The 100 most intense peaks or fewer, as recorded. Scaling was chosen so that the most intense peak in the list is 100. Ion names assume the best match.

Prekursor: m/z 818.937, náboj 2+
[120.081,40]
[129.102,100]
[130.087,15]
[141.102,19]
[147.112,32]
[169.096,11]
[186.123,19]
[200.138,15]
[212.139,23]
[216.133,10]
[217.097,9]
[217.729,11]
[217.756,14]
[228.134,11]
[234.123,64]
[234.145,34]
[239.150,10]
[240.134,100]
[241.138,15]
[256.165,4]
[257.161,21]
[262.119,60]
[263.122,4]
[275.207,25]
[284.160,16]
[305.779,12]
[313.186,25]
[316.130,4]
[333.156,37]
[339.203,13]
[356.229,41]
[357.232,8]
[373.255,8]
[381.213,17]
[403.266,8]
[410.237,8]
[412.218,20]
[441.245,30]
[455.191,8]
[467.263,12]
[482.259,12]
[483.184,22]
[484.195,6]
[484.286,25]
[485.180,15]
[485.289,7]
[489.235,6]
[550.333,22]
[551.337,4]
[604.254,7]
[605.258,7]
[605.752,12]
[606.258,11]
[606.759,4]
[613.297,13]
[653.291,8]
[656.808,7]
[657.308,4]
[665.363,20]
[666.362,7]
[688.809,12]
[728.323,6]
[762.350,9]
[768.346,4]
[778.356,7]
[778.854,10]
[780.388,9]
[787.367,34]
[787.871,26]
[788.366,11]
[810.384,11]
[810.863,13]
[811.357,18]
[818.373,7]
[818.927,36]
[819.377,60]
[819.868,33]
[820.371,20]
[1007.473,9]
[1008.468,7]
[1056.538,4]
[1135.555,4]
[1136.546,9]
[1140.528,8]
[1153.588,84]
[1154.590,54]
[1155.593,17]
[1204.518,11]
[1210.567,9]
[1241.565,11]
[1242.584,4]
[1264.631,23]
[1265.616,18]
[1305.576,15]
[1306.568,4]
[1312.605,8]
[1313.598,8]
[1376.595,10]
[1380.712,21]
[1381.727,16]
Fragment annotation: 147.112 is y1+; 275.207 is y2+; 403.266 is y3+; 550.333 is y4+; 665.363 is y5+; 780.388 is y6+; 1056.538 is y8+; 1153.588 is y9+; 1380.712 is y11+; 257.161 is b2+; 356.229 is b3+; 484.286 is b4+; 129.102 is y1-H2O+; 130.087 is y1-NH3+; 1264.631 is y10-NH3+; 239.150 is b2-H2O+; 240.134 is b2-NH3+; 339.203 is b3-NH3+; 467.263 is b4-NH3+; 489.235 is internal PYLD; 120.081 is Imm-F; 241.138 is b2-NH3+ isotope; 357.232 is b3+ isotope; 485.289 is b4+ isotope; 551.337 is y4+ isotope; 666.362 is y5+ isotope; 1154.590 is y9+ isotope; 1155.593 is y9+ 2nd isotope; 1381.727 is y11+ isotope
Best candidate: [+57.0215]-AKVQPYLDDFQKK - 60%; else AK[+57.0215]VQPYLDDFQKK - 10%
Observed mass: 1635.859 Da

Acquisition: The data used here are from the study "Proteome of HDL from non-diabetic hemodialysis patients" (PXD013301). The sample was taken from Homo sapiens. Peptides were produced with trypsin as the protease. Tandem mass spectra were obtained on Q Exactive.